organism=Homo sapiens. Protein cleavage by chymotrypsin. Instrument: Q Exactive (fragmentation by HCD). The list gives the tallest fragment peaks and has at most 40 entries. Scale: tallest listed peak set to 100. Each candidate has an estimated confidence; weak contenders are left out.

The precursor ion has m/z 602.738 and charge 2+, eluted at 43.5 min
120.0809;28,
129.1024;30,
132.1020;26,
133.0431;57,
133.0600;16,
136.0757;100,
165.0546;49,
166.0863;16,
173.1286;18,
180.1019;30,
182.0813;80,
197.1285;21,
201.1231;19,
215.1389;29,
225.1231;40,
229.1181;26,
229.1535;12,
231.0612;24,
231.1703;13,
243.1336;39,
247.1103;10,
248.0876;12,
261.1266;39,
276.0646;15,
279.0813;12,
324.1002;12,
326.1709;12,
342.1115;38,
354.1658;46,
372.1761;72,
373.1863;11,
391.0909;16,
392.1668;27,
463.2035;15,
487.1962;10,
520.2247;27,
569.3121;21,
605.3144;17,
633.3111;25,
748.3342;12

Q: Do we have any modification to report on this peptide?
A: Yes, it carries oxidation on M2 and carbamidomethylation on C9.

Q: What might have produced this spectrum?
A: LM[+15.9949]MAGIDDC[+57.0215]Y 0.95

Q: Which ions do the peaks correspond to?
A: 133.0431 C(cam) immonium | 136.0757 Y immonium | 182.0813 y1 | 197.1285 b2-CH4SO | 261.1266 b2 | 324.1002 y2-H2O | 342.1115 y2 | 391.0909 int. DDC[+57.0215] | 392.1668 b3 | 463.2035 b4 | 520.2247 b5 | 569.3121 b6-CH4SO | 605.3144 a6 | 633.3111 b6 | 748.3342 b7

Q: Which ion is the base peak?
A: m/z 136.0757 represents Y immonium, namely the immonium ion of tyrosine.

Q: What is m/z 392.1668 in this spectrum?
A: Peak m/z 392.1668 -> b3: the first 3 residues (LMM), charge 1+.

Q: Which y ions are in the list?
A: y1 and y2.

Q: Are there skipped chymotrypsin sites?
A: missed=1; after L1.